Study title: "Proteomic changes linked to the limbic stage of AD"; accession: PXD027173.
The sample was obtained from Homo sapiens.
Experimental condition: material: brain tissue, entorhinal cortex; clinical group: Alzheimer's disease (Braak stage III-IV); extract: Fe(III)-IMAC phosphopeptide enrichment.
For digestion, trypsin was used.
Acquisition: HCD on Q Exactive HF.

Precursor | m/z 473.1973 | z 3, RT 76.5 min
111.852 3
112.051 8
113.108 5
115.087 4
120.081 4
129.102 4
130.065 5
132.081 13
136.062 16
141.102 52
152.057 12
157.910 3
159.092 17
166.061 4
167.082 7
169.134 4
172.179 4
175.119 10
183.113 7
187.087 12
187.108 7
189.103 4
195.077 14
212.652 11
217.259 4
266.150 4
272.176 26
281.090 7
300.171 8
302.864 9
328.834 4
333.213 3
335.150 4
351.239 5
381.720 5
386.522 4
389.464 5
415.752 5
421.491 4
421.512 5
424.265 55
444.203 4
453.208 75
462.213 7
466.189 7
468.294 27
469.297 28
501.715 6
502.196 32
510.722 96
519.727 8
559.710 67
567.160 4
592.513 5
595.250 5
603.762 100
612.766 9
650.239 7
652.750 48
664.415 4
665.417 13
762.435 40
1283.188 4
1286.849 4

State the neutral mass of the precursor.
1416.570 Da, which is the difference m/z − 1.00728 multiplied by 3.

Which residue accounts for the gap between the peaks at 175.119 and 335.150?
The residue mass of cysteine (C) with carbamidomethylation is 160.031, which matches the gap of 160.031.

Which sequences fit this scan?
- LWDVRDS(ph)MC(cam)R - 0.99

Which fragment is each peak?
603.762 y(9)-H3PO4 2+, 510.722 y(8)-H3PO4 2+, 453.208 y(7)-H3PO4 2+, 559.710 y(8) 2+, 652.750 y(9) 2+, 502.196 y(7) 2+, 272.176 a(2), 159.092 Imm-W, 175.119 y(1), 300.171 b(2), 466.189 y(3), 650.239 y(5)-H3PO4, 335.150 y(2)